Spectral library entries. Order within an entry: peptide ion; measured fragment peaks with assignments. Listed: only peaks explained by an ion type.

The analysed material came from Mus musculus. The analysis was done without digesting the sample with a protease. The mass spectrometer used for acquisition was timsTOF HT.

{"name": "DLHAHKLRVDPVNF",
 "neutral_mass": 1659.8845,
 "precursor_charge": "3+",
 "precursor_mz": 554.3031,
 "mz": [748.9080, 691.8927, 691.3936, 642.3613, 748.4131, 641.8555, 593.3304, 366.1754, 584.3251, 280.1303, 263.1028, 548.6277, 574.2735, 408.2336, 437.2119],
 "intensity": [100, 69, 66, 64, 57, 57, 53, 16, 15, 14, 13, 11, 8, 6, 5],
 "label": ["b13 2+ isotope", "b12 2+ isotope", "b12 2+", "b11 2+ isotope", "b13 2+", "b11 2+", "b10 2+", "b3", "b10-H2O 2+", "y2", "y2-NH3", "parent-NH3 3+", "b5", "b7 2+", "b4"]}
Posterior probability: 0.99